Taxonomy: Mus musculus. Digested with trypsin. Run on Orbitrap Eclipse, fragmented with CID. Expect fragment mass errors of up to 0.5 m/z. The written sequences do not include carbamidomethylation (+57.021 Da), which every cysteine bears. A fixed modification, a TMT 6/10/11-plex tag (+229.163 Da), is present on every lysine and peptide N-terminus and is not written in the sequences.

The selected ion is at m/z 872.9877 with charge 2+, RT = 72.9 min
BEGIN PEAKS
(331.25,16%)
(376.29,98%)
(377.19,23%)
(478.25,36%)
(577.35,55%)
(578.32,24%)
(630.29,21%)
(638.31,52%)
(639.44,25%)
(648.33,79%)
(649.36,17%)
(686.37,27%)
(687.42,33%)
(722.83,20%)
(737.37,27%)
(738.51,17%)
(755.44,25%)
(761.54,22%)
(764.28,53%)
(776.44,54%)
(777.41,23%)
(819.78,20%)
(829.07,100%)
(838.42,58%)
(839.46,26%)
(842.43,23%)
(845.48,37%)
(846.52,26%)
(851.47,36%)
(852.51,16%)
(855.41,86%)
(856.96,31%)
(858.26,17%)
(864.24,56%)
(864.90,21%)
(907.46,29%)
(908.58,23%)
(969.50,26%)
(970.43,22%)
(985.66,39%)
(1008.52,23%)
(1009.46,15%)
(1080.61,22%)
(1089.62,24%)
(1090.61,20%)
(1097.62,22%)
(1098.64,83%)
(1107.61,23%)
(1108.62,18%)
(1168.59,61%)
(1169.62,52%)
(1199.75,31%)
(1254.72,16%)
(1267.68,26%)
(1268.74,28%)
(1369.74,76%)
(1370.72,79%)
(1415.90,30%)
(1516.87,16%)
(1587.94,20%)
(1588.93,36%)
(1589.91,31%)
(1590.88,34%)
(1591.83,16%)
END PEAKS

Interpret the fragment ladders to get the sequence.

The precursor m/z of 872.9877 at charge 2+ translates to a neutral mass of 1743.961 Da.

The y series is read from the C-terminus and starts from water plus a proton (19.018):
y1 376.29: +357.27 = K(+229.16)
y3 638.31: +262.02 = a gap that could be D + F, or D + M(+15.99), or M + M, or V + Y
y4 737.37: +99.06 = V
y5 838.42: +101.05 = T
y6 969.50: +131.08 = M
y7 1097.62: +128.12 = Q
y8 1168.59: +70.97 = A
y9 1267.68: +99.09 = V
Mass difference, last y ion to MH+: 477.29 = a gap that could be F + T, or M(+15.99) + T, after taking off the terminal +229.16

b series, N-terminal end first, starting from the mass of a proton (1.007):
b1 331.25: +330.24 = T with the terminal +229.16
b2 478.25: +147.00 = F
b3 577.35: +99.10 = V
b4 648.33: +70.98 = A
b5 776.44: +128.11 = Q
b6 907.46: +131.02 = M
b7 1008.52: +101.06 = T
b8 1107.61: +99.09 = V
b9 1254.72: +147.11 = F
b10 1369.74: +115.02 = D
Between the last b ion and the whole peptide (MH+ - H2O): 357.22 = K(+229.16)

This spectrum was matched to TFVAQMTVFDK, which has a computed mass of 1743.964 Da.

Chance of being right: 0.99
Fragment matches: 376.29 -> y(1), 1370.72 -> b(10) iso1, 648.33 -> b(4), 1369.74 -> b(10), 1168.59 -> y(8), 838.42 -> y(5), 864.24 -> prec-H2O^2, 577.35 -> b(3), 776.44 -> b(5), 1169.62 -> y(8) iso1, 638.31 -> y(3), 478.25 -> b(2), 907.46 -> b(6), 737.37 -> y(4), 839.46 -> y(5) iso1, 969.50 -> y(6), 1267.68 -> y(9), 639.44 -> y(3) iso1, 1089.62 -> b(8)-H2O, 578.32 -> b(3) iso1, 1008.52 -> b(7), 777.41 -> b(5) iso1, 377.19 -> y(1) iso1, 1107.61 -> b(8), 1080.61 -> y(7)-NH3, 1097.62 -> y(7), 630.29 -> b(4)-H2O, 1090.61 -> b(8)-H2O iso1, 1108.62 -> b(8) iso1, 649.36 -> b(4) iso1, 331.25 -> b(1), 1254.72 -> b(9), 1009.46 -> b(7) iso1